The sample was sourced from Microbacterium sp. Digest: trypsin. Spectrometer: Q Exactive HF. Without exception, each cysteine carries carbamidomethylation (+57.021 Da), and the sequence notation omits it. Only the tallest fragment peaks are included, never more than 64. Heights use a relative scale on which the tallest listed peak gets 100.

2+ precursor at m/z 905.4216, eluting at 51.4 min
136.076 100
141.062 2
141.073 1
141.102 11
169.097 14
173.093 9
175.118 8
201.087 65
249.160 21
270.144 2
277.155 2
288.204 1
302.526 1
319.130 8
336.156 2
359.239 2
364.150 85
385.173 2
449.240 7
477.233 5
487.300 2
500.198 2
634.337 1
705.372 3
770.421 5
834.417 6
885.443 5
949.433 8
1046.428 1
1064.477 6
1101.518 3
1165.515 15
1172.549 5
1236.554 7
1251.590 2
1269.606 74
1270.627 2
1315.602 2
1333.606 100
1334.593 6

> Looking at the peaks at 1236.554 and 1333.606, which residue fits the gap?
Measured gap 97.052 versus residue mass 97.053: a match to proline (P).

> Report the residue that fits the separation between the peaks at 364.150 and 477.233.
It works out to 113.083, which fits leucine or isoleucine (L/I) (residue mass 113.084).

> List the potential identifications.
AEYIPATDDEAM[Oxidation]QALR (high)

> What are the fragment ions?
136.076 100 Imm-Y
141.062 2 n/a
141.073 1 n/a
141.102 11 internal PA-28
169.097 14 internal PA
173.093 9 a2
175.118 8 y1
201.087 65 b2
249.160 21 internal YI-28
270.144 2 internal PAT
277.155 2 internal YI
288.204 1 y2
302.526 1 n/a
319.130 8 n/a
336.156 2 a3
359.239 2 y3
364.150 85 b3
385.173 2 internal PATD
449.240 7 a4
477.233 5 b4
487.300 2 y4
500.198 2 internal PATDD
634.337 1 y5
705.372 3 y6
770.421 5 y7-64
834.417 6 y7
885.443 5 y8-64
949.433 8 y8
1046.428 1 n/a
1064.477 6 y9
1101.518 3 y10-64
1165.515 15 y10
1172.549 5 y11-64
1236.554 7 y11
1251.590 2 n/a
1269.606 74 y12-64
1270.627 2 n/a
1315.602 2 y12-18
1333.606 100 y12
1334.593 6 n/a

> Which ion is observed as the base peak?
m/z 1333.606 = y12; the last 12 residues (PATDDEAMQALR), charge 1+.

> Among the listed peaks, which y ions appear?
y1, y2, y3, y4, y5, y6, y7, y8, y9, y10, y11 and y12.

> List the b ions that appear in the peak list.
b2, b3 and b4.